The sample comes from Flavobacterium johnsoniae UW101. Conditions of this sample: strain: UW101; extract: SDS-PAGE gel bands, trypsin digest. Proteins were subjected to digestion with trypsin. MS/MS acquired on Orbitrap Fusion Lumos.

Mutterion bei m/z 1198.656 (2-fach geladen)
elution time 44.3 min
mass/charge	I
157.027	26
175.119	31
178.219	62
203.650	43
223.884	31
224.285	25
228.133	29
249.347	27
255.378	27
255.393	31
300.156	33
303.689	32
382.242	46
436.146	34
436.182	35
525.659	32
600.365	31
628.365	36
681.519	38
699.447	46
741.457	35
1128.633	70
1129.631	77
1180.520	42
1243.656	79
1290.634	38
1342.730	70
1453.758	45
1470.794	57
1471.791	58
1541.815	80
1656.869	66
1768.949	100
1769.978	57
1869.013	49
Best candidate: ASKLEVLNAQVDLNSDQVALLR (0.90)
Modifications: none; Chemical formula: C103H178N30O35; Monoisotopic mass: 2395.3071 Da; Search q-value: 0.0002; Protein: Outer membrane efflux protein (Fjoh_2941, A5FFR0); Residues: 185-206; Protein's organism: Flavobacterium johnsoniae
Ion assignments: 175.12 = y1; 228.13 = internal LN; 382.24 = b4-18; 628.37 = b6; 699.45 = y6; 741.46 = b7; 1128.63 = y10; 1129.63 = y10 isotope; 1243.66 = y11; 1342.73 = y12; 1453.76 = y13-17; 1470.79 = y13; 1471.79 = y13 isotope; 1541.82 = y14; 1768.95 = y16